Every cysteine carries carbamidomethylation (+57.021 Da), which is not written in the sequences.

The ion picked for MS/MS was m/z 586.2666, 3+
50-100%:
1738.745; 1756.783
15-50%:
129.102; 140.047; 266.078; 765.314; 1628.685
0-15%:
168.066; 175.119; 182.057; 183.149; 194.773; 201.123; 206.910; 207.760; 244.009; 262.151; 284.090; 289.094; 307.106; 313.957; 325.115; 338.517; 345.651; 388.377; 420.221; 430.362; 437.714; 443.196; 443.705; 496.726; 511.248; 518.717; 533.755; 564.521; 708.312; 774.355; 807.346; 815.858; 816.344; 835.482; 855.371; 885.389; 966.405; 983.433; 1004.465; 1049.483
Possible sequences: {"KVCRDDQFQCGTSR": "99%"}
Bond coverage: 8 of 13; From protein: Uncharacterized protein (NEMVEDRAFT_v1g241327, A7RXB7); Location: 187-200; Organism: Nematostella vectensis; Observed mass: 1755.778 Da; Residues whose order the peaks leave open: C3-D6, Q9-C10, G11-T12
Peak identities:
  175.119 y1
  262.151 y2
  345.651 y6-H2O²⁺
  420.221 y4
  443.196 b7-NH3²⁺
  708.312 y6
  765.314 y12²⁺
  774.355 b6
  855.371 y7
  885.389 b7-NH3
  966.405 y8-NH3
  983.433 y8
  1049.483 b8
  1628.685 y13
  1756.783 p

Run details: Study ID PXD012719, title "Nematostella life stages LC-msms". Source species: Nematostella vectensis. The digestion used trypsin. Analysis was carried out on Q Exactive. Note that fragments of known charge are reported as if singly charged.